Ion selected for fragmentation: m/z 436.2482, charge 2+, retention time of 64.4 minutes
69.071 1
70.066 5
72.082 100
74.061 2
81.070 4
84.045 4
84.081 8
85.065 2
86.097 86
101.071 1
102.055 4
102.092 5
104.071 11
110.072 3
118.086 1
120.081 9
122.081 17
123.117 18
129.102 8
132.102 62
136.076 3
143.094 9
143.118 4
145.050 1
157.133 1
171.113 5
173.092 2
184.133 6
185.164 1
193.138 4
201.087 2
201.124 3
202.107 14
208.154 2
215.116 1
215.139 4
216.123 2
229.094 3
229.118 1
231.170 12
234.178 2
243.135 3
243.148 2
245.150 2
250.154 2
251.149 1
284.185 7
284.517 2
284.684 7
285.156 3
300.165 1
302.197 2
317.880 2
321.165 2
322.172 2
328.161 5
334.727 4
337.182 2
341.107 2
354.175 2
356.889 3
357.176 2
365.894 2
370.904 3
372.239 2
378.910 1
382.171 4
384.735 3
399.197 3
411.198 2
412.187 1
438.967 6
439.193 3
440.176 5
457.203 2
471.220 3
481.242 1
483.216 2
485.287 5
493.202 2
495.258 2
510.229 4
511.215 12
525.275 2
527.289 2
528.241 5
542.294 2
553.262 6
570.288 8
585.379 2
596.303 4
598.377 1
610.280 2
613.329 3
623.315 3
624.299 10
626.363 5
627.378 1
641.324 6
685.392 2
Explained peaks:
132.102	y1
231.170	y2
243.135	b2
357.176	b3
471.220	b5
570.288	b6
641.324	b7
553.262	b6-NH3
623.315	b7-H2O
624.299	b7-NH3
215.139	a2
542.294	a6
613.329	a7
143.118	VA-CO internal
171.113	VA internal
229.094	NGG internal
285.156	GGVA internal
328.161	NGGV internal
72.082	imm(V)
84.045	imm(E-H2O)
86.097	imm(L/I)
102.055	imm(E)
Ranking: {"IENGGVAVL": "95%"}
Formula: C38H66N10O13
Theoretical neutral mass: 870.4811 Da
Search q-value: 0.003
Species: Homo sapiens
Neutral mass: 870.482 Da
Order not fixed by the main ion series: I1-E2

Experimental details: In terms of species, the sample is from Homo sapiens. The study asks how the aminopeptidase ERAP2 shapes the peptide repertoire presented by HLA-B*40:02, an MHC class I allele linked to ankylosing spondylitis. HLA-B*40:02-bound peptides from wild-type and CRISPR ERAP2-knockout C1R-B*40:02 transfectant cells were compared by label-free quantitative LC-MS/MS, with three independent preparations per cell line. The sample: strain: HMy2.C1R transfected with HLA-B*40:02; material: B lymphoblastoid cells; extract: HLA class I-bound peptides (W6/32 immunoaffinity, acid elution). The samples were not digested with a protease. Note that the data were acquired on Q Exactive with HCD fragmentation.